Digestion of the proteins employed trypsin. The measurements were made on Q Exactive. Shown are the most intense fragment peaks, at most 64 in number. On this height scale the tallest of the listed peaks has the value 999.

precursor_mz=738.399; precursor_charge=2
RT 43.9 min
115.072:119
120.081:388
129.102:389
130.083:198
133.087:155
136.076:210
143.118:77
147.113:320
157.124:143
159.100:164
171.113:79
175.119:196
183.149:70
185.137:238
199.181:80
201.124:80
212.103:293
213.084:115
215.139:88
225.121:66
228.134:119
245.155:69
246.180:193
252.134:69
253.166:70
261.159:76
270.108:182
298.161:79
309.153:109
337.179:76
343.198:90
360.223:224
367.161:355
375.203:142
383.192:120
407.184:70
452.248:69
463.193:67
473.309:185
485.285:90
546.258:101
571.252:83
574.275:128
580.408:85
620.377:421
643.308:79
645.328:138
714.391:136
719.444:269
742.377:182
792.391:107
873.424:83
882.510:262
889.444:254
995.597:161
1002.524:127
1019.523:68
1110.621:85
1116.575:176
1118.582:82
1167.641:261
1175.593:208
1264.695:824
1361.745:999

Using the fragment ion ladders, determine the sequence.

The uncharged mass of the precursor at m/z 738.399 (2+) is 1474.783 Da.

Reading the y ions from the C-terminus, with water plus a proton (19.018) as the start:
y1 147.113: +128.095 = K
y2 246.180: +99.067 = V
y3 360.223: +114.043 = N
y4 473.309: +113.086 = L/I
y5 620.377: +147.068 = F
y6 719.444: +99.067 = V
y7 882.510: +163.066 = Y
y8 995.597: +113.087 = L/I
y9 1110.621: +115.024 = D
y10 1167.641: +57.020 = G
y11 1264.695: +97.054 = P
y12 1361.745: +97.050 = P
MH+ - last y ion: 114.05 = perhaps N, or G + G

b ladder, read from the N-terminal end, beginning with a proton (1.007):
b(n) 212.103: +211.096 = possibly N + P
b(n) 309.153: +97.050 = P
b(n) 1116.575: +807.422 = a stretch that the mass alone does not identify
MH+ - H2O - last b ion: 341.21 = a stretch that the mass alone does not identify

So far the sequence reads <114.05>PPGDLYVFLNVK, with masses in place of the unread parts. L is written for L/I.

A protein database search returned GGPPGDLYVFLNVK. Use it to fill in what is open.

Gap 114.05 -> GG (114.043)
The whole peptide comes to 1474.782 Da, against 1474.783 measured.

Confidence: 98%
Peak identities: {"imm. F": 120.081, "y1-H2O": 129.102, "imm. Y": 136.076, "y1": 147.113, "b3": 212.103, "int LN": 228.134, "y2": 246.180, "int GPP": 252.134, "int FL": 261.159, "int PGD": 270.108, "b4": 309.153, "y3-NH3": 343.198, "y3": 360.223, "int PPGD": 367.161, "int FLN": 375.203, "int PGDL": 383.192, "b6-H2O": 463.193, "y4": 473.309, "int PGDLY": 546.258, "y5": 620.377, "int PPGDLY": 643.308, "int PGDLYV": 645.328, "y6": 719.444, "y7": 882.510, "y8": 995.597, "y9": 1110.621, "b11": 1116.575, "y10": 1167.641, "y11": 1264.695, "y12": 1361.745}